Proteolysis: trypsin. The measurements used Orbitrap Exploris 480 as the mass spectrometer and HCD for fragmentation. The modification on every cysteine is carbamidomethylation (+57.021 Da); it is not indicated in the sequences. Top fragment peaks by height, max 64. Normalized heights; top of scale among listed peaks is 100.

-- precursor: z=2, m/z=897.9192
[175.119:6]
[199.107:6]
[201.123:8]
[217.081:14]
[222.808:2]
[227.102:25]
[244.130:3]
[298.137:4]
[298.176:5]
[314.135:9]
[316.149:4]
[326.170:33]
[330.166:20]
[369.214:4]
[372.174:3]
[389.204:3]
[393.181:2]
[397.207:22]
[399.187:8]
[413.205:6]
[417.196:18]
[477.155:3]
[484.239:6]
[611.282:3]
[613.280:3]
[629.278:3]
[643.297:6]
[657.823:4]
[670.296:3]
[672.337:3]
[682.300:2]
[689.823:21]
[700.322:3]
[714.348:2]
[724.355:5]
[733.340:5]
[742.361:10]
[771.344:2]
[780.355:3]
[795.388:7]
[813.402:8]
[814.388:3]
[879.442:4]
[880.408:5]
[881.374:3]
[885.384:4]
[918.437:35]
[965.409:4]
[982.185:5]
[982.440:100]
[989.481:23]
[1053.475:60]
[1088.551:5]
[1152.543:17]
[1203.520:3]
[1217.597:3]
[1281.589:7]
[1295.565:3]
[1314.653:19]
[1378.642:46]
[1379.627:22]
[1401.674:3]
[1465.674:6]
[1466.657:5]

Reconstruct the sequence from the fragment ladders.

Precursor record: m/z 897.9192 | charge 2+ | neutral mass 1793.824 Da.

The y series is read from the C-terminus and starts from water plus a proton (19.018):
y1 175.119: +156.101 = R
y ion 670.296: +495.177 = an unread stretch
y ion 771.344: +101.048 = T
y ion 885.384: +114.040 = N
y ion 982.440: +97.056 = P
y ion 1053.475: +71.035 = A
y ion 1152.543: +99.068 = V
y ion 1281.589: +129.046 = E
y ion 1378.642: +97.053 = P
y ion 1465.674: +87.032 = S
The whole peptide (MH+) lies 329.16 above the last y ion, matching an unread stretch

The b ladder begins at 1.007 (a proton) and is read from the N-terminus:
b2 217.081: +216.074 = a mass that would fit D + T, or E + S
b3 330.166: +113.085 = L/I
b4 417.196: +87.030 = S
b6 643.297: +226.101 = a mass that would fit E + P
b7 742.361: +99.064 = V
b8 813.402: +71.041 = A

These steps get as far as (216.074 Da)LSPEVAPNT(495.177 Da)R, leaving the gaps open. L = Leu or Ile.

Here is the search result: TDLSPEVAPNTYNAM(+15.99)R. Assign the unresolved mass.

Gap 216.074 -> TD (216.075)
Gap 495.177 -> YNAM(+15.99) (495.179)
The peptide's calculated mass is 1793.825 Da.

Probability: 0.99
Marked peaks: 175.119 = y1, 199.107 = internal PE-CO, 201.123 = internal LS, 217.081 = b2, 227.102 = internal PE, 298.137 = internal DLS-H2O, 298.176 = internal LSP, 314.135 = internal SPE, 316.149 = internal DLS, 326.170 = internal PEV, 330.166 = b3, 389.204 = a4, 397.207 = internal PEVA, 399.187 = b4-H2O, 413.205 = internal DLSP, 417.196 = b4, 643.297 = b6, 657.823 = y12-CH4SO^2, 670.296 = y5, 689.823 = y12^2, 724.355 = b7-H2O, 733.340 = y13^2, 742.361 = b7, 771.344 = y6, 795.388 = b8-H2O, 813.402 = b8, 885.384 = y7, 918.437 = y8-CH4SO, 965.409 = y8-NH3, 982.440 = y8, 989.481 = y9-CH4SO, 1053.475 = y9, 1088.551 = y10-CH4SO, 1152.543 = y10, 1217.597 = y11-CH4SO, 1281.589 = y11, 1378.642 = y12, 1401.674 = y13-CH4SO, 1465.674 = y13